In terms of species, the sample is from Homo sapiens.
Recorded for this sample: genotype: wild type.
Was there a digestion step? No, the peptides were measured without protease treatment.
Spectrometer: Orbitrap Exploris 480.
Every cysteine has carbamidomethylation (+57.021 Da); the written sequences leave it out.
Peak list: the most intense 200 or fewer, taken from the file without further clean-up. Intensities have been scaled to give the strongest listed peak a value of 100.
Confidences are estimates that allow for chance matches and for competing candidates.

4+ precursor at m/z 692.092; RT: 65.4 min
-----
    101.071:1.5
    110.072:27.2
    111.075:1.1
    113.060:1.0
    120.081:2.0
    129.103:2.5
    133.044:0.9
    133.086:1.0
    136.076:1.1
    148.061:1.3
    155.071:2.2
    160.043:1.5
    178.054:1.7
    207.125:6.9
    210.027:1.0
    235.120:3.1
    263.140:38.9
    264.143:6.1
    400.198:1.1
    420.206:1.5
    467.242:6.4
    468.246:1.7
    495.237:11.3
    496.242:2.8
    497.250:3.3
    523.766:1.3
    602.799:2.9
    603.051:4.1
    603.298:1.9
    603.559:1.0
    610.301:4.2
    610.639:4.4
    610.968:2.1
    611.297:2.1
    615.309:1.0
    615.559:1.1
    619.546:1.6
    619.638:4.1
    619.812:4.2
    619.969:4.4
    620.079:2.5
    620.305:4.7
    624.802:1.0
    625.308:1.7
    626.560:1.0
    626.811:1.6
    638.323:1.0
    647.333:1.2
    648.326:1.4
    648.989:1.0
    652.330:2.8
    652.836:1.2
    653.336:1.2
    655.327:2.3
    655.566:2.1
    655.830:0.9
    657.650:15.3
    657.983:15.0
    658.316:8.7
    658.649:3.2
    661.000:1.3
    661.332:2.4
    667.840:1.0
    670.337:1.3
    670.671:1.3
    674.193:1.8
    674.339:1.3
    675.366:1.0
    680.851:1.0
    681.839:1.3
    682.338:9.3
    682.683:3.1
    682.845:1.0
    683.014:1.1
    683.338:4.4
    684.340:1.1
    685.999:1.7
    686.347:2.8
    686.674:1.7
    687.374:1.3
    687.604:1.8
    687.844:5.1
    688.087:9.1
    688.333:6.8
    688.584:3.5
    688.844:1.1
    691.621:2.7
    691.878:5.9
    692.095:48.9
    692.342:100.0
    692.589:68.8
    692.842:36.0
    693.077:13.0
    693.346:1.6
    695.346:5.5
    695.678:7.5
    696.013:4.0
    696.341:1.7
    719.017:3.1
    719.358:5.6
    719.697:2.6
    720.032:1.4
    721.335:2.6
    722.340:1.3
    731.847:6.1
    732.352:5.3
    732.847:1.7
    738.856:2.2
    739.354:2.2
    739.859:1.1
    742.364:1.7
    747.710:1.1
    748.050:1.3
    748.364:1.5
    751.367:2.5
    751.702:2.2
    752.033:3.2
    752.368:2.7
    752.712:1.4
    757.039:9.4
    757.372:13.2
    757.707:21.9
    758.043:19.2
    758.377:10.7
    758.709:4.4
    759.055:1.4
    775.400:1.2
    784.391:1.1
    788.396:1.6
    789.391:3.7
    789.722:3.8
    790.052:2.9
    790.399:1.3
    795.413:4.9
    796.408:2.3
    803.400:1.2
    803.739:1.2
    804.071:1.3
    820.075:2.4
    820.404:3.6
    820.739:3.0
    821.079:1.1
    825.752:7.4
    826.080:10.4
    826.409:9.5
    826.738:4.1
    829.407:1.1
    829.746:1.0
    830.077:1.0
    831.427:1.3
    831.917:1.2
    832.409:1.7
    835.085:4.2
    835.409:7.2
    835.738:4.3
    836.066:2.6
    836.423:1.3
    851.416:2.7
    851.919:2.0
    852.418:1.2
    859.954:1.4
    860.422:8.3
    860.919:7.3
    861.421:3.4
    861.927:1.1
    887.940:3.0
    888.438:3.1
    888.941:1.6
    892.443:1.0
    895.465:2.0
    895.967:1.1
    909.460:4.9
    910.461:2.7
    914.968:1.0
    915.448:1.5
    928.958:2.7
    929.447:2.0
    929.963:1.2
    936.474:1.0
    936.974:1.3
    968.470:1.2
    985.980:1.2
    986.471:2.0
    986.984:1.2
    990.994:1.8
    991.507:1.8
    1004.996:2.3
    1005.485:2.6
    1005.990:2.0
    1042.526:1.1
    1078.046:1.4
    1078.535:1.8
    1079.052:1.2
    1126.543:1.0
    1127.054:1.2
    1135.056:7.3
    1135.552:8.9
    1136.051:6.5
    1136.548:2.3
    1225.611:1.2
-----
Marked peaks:
* 263.140 = y2 +PF
* 400.198 = y3 +H
* 497.250 = y4 +P
* 682.338 = y6 +AN
* 795.413 = y7 +L
* 909.460 = y8 +N
* 523.766 = y9^2 +H
* 652.330 = y12^2 +LSG
* 757.707 = y20^3
* 803.400 = y21^3 +H
* 602.799 = y21^4
* 836.423 = y22^3 +V
* 495.237 = b4
* 721.335 = b6 +PE
* 624.802 = b10^2
* 674.339 = b11^2 +V
* 731.847 = b12^2 +D
* 788.396 = b13^2 +L
* 831.917 = b14^2 +S
* 860.422 = b15^2 +G
* 928.958 = b16^2 +H
* 619.638 = b16^3
* 985.980 = b17^2 +N
* 657.650 = b17^3
* 1042.526 = b18^2 +L
* 695.346 = b18^3
* 1078.046 = b19^2 +A
* 719.017 = b19^3
* 1135.056 = b20^2 +N
* 757.039 = b20^3
* 789.391 = b21^3 +P
* 835.085 = b22^3 +H
* 892.443 = y8-NH3
* 851.416 = b15-H2O^2
* 1126.543 = b20-NH3^2
* 467.242 = a4
* 687.604 = precursor-H2O^4
* 687.844 = precursor-NH3^4
* 692.095 = precursor^4
* 207.125 = int HP-CO
* 235.120 = int HP
* 101.071 = Q immonium
* 110.072 = H immonium
* 120.081 = F immonium
* 111.075 = H immonium M+1
* 264.143 = y2 M+1
* 468.246 = a4 M+1
* 496.242 = b4 M+1
* 603.051 = y21^4 M+1
* 603.298 = y21^4 M+2
* 619.969 = b16^3 M+1
* 620.305 = b16^3 M+2
* 652.836 = y12^2 M+1
* 653.336 = y12^2 M+2
* 657.983 = b17^3 M+1
* 658.316 = b17^3 M+2
* 658.649 = b17^3 M+3
* 692.342 = precursor^4 M+1
* 692.589 = precursor^4 M+2
* 692.842 = precursor^4 M+3
* 695.678 = b18^3 M+1
* 696.013 = b18^3 M+2
* 696.341 = b18^3 M+3
* 719.358 = b19^3 M+1
* 719.697 = b19^3 M+2
* 720.032 = b19^3 M+3
* 722.340 = b6 M+1
* 732.352 = b12^2 M+1
* 732.847 = b12^2 M+2
* 757.372 = b20^3 M+1
* 758.043 = y20^3 M+1
* 758.377 = y20^3 M+2
* 758.709 = y20^3 M+3
* 789.722 = b21^3 M+1
* 790.052 = b21^3 M+2
* 803.739 = y21^3 M+1
* 804.071 = y21^3 M+2
* 851.919 = b15-H2O^2 M+1
* 852.418 = b15-H2O^2 M+2
* 860.919 = b15^2 M+1
* 861.421 = b15^2 M+2
* 861.927 = b15^2 M+3
* 910.461 = y8 M+1
* 1127.054 = b20-NH3^2 M+1
* 1135.552 = b20^2 M+1
* 1136.051 = b20^2 M+2
* 1136.548 = b20^2 M+3
Peptide call: (pyro)-QFVHPEHRSFVDLSGHNLANPHPF [99%]
Chemical formula: C127H177N37O34
Bonds covered: 17 of 23
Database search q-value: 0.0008
Protein match: Calsyntenin-1 (CLSTN1, O94985)
Order not shown by the fragments: Q1-F2, P5-E6, H7-F10, P23-F24